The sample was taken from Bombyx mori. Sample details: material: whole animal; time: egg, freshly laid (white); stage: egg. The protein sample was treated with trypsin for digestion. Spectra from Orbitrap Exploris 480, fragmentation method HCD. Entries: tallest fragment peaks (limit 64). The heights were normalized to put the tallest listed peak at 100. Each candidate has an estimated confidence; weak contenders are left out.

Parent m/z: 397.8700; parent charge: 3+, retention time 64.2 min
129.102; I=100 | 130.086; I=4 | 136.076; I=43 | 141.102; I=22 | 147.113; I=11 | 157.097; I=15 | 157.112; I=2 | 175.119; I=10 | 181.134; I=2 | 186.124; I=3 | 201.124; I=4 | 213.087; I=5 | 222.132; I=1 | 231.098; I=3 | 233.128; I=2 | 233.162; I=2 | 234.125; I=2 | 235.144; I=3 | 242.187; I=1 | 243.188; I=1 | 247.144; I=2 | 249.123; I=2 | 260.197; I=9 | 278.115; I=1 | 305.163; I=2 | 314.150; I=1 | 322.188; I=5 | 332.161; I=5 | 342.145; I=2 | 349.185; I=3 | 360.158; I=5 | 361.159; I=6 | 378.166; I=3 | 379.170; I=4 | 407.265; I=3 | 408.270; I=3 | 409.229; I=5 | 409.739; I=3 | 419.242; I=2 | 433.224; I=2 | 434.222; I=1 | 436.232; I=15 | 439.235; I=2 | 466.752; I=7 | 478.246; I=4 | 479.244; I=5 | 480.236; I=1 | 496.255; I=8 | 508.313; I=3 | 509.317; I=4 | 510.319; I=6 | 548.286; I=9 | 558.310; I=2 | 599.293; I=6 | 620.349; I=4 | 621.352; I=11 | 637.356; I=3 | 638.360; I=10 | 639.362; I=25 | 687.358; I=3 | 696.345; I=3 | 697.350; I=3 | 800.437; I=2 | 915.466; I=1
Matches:
1. K(cam)YFPYNFR - 0.75
2. (cam)-KYFPYNFR - 0.05
The site of the modification is ambiguous.
Explained peaks, taking the likeliest candidate: 136.076 is Y immonium, 436.232 is y3, 175.119 is y1, 496.255 is b3, 599.293 is y4, 322.188 is y2, 332.161 is b2-NH3, 478.246 is b3-H2O, 696.345 is y5, 349.185 is b2, 305.163 is y2-NH3